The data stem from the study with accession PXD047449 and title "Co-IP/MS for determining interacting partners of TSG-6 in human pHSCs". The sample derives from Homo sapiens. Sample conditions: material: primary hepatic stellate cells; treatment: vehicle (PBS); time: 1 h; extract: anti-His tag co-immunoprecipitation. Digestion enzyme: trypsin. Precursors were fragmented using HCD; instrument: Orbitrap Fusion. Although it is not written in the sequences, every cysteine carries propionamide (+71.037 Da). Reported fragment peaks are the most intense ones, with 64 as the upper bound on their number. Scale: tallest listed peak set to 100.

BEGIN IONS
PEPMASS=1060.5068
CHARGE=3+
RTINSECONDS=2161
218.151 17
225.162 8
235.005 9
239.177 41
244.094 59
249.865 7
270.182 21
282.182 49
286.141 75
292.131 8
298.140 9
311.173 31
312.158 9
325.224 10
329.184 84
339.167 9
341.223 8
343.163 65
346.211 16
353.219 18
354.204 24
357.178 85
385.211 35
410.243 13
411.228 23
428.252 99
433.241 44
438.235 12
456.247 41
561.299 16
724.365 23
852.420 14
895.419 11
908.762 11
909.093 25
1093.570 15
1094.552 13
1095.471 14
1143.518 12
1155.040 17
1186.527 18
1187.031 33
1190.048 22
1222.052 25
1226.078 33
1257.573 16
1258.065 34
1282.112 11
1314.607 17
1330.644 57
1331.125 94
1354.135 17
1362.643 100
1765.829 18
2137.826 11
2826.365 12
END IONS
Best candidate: VADGLPLAASM(+15.99)QEDEQSGRDLQQYQSQAK [99%]
Modifications: oxidation on M11
Monoisotopic mass: 3178.4837 Da
Precursor mass error: +4.7 ppm
Backbone bonds with an ion: 14 of 28
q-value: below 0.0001
Source protein: Vesicle-trafficking protein SEC22b (SEC22B, O75396)
Protein positions: 10-38
Fragment matches: 218.151 y2 | 244.094 internal-ADG | 282.182 internal-PLA | 286.141 b3 | 329.184 y3-NH3 | 343.163 b4 | 346.211 y3 | 353.219 internal-PLAA | 357.178 internal-DLQ | 428.252 a5 | 433.241 y4 | 438.235 b5-H2O | 456.247 b5 | 561.299 y5 | 724.365 y6 | 852.420 y7 | 1093.570 y9 | 1186.527 y20++ | 1187.031 y20++ M+1 | 1190.048 y21-CH4SO++ | 1222.052 y21++ | 1257.573 y22++ | 1258.065 y22++ M+1 | 1330.644 y24-CH4SO++ | 1354.135 y24-NH3++ | 1362.643 y24++ | 1765.829 y15